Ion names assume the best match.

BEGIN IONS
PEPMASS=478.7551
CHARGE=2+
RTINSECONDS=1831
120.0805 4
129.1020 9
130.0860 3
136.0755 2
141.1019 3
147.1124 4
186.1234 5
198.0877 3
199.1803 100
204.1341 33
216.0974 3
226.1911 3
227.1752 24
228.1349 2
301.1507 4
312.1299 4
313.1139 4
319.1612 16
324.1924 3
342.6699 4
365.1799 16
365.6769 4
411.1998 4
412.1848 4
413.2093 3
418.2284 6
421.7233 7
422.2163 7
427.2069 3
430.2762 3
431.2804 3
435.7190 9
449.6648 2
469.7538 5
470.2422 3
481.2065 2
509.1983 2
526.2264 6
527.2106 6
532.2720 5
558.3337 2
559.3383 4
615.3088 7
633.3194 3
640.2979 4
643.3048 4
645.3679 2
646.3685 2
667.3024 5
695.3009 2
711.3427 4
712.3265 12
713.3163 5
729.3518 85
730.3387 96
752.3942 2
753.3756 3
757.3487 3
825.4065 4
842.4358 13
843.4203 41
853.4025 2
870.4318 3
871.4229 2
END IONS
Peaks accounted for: 129.10 (y1-H2O) | 130.09 (y1-NH3) | 147.11 (y1) | 186.12 (y2-H2O) | 198.09 (int. TN-H2O) | 199.18 (a2) | 204.13 (y2) | 216.10 (int. TN) | 227.18 (b2) | 301.15 (y3-H2O) | 313.11 (int. N(-nh3)TN) | 319.16 (y3) | 324.19 (b3) | 365.68 (y7 2+) | 412.18 (int. N(-nh3)TNV) | 413.21 (y8-H2O 2+) | 418.23 (y4) | 422.22 (y8 2+) | 469.75 (prec-H2O 2+) | 470.24 (prec-NH3 2+) | 532.27 (y5) | 615.31 (y6-H2O) | 633.32 (y6) | 712.33 (y7-H2O) | 713.32 (y7-NH3) | 730.34 (y7) | 753.38 (b7) | 825.41 (y8-H2O) | 843.42 (y8)
ID: LLN(-nh3)TNVDGK, probability 90%
Molecular formula: C41H69N11O15 | Precursor error: -1.9 ppm | Share of listed intensity explained: 65% | Bond coverage: 8 of 8 | Protein match: 40S ribosomal protein s18 (FGENESH: predicted gene_2.380, A0A061AEQ7) | Protein positions: 18-26 | Species: Rhodotorula toruloides | Neutral mass: 955.496 Da | Residues the ladder does not order: none

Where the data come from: Species in the dataset: Yarrowia lipolytica and Rhodotorula toruloides. Sample conditions: strain: IFO0880; material: cells; method: label-free data-dependent acquisition, Orbitrap Fusion Lumos. Protease for the digest: trypsin. MS/MS fragmentation: HCD.